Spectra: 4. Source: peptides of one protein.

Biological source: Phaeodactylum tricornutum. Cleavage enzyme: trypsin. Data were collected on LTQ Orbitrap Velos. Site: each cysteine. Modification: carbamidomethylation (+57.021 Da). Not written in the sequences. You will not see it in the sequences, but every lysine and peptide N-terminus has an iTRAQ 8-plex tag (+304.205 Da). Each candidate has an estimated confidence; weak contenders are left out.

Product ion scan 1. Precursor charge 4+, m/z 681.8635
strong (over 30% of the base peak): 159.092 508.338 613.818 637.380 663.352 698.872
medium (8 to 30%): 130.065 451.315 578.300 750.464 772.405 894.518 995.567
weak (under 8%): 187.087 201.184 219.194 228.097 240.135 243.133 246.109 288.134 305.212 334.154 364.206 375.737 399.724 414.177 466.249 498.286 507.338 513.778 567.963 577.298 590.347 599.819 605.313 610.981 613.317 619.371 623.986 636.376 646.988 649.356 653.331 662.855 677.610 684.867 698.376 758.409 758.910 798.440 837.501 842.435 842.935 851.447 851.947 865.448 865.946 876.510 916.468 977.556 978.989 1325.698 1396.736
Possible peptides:
- DAVHALDEAVAFWTGSLEGK (0.99)
Fragment annotation:
immonium W: 159.092
internal TGS-H2O: 228.097
internal LE: 243.133
internal TGS: 246.109
internal WT: 288.134
tag ion: 305.212
internal FW: 334.154
b4 2+: 364.206
y4 2+: 375.737
b5 2+: 399.724
y1: 451.315
y7 2+: 498.286
y2: 508.338
b7 2+: 513.778
b8 2+: 578.300
b3: 590.347
b9 2+: 613.818
y3-H2O: 619.371
y3: 637.380
b10 2+: 663.352
precursor-NH3 4+: 677.610
b11 2+: 698.872
y4: 750.464
b12 2+: 772.405
b5: 798.440
y5: 837.501
b13 2+: 865.448
b13 2+ isotope: 865.946
y6-H2O: 876.510
y6: 894.518
y7-H2O: 977.556
b16-H2O 2+: 978.989
y7: 995.567
b10: 1325.698
b11: 1396.736

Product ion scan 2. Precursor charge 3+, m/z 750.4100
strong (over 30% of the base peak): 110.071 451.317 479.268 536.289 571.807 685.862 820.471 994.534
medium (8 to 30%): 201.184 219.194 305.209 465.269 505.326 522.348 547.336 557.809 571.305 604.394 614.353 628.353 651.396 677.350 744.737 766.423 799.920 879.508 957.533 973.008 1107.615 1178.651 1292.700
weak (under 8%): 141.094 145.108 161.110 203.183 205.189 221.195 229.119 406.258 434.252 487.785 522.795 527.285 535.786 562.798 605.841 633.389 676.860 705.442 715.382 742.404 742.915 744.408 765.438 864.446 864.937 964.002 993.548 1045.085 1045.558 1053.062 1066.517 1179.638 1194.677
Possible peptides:
- TVVTDHNAIDLDQ(deam)AK (0.99)
Fragment annotation:
immonium H: 110.071
internal ID: 229.119
tag ion: 305.209
b1: 406.258
y1: 451.317
b6 2+: 479.268
b2: 505.326
y2: 522.348
b7-H2O 2+: 527.285
b7 2+: 536.289
b8-H2O 2+: 562.798
b8 2+: 571.807
b3: 604.394
b9 2+: 628.353
y3-H2O: 633.389
y3: 651.396
b10-H2O 2+: 676.860
b10-NH3 2+: 677.350
b10 2+: 685.862
b4: 705.442
y10 2+: 715.382
b11 2+: 742.404
precursor-H2O 3+: 744.408
precursor-NH3 3+: 744.737
y4: 766.423
b12 2+: 799.920
b5: 820.471
b13 2+: 864.446
y5: 879.508
b6: 957.533
y6: 994.534
y7: 1107.615
y8: 1178.651
y9: 1292.700

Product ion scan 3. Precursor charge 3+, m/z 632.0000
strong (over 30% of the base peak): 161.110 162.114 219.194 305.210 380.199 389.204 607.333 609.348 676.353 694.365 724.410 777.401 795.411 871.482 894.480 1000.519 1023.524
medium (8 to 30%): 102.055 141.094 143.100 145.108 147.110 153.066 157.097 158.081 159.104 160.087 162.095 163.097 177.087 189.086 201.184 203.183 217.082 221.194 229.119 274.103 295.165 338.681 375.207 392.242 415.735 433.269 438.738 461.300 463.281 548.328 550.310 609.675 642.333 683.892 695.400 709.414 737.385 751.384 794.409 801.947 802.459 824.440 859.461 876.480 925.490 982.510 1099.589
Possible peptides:
- SASGSTVEFKDTG (0.99)
Fragment annotation:
immonium E: 102.055
y2: 177.087
internal ST: 189.086
internal DT: 217.082
internal VE: 229.119
y3-H2O: 274.103
tag ion: 305.210
b1: 392.242
b2: 463.281
b3: 550.310
b4: 607.333
b5-H2O: 676.353
b5: 694.365
internal FKD: 695.400
internal EFK: 709.414
y4: 724.410
b6-H2O: 777.401
b6: 795.411
b10 2+: 801.947
internal EFKD: 824.440
b11 2+: 859.461
y5: 871.482
b7-H2O: 876.480
b7: 894.480
y6-H2O: 982.510
y6: 1000.519
b8: 1023.524
y7: 1099.589

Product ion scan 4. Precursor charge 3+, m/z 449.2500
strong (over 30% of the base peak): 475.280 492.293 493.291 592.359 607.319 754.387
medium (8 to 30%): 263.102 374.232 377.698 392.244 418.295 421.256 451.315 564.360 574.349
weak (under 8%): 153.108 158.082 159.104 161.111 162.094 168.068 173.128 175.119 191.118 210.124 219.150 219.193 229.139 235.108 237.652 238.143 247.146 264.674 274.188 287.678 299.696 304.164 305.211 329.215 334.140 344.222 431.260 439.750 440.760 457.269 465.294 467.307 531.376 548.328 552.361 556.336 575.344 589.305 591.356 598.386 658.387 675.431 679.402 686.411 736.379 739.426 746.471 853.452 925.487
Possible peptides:
- STVFDAFVR (0.99)
Fragment annotation:
y1: 175.119
internal VF-CO: 219.150
internal FD-CO: 235.108
internal VF: 247.146
internal FD: 263.102
y2: 274.188
y5 2+: 304.164
tag ion: 305.211
internal FDA: 334.140
y6 2+: 377.698
b1: 392.244
y3: 421.256
a2: 465.294
b2-H2O: 475.280
y4: 492.293
b2: 493.291
a3: 564.360
b3-H2O: 574.349
y5-H2O: 589.305
b3: 592.359
y5: 607.319
y6-H2O: 736.379
b4: 739.426
y6: 754.387
y7: 853.452
b6: 925.487

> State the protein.
Iron starvation induced protein (ISIP2A, B7FYL2).

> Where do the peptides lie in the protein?
TVVTDHNAIDLDQAK (37-51), DAVHALDEAVAFWTGSLEGK (291-310), STVFDAFVR (445-453), SASGSTVEFKDTG (521-533).

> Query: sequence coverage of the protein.
Coverage: 57 of 537 residues, 11%.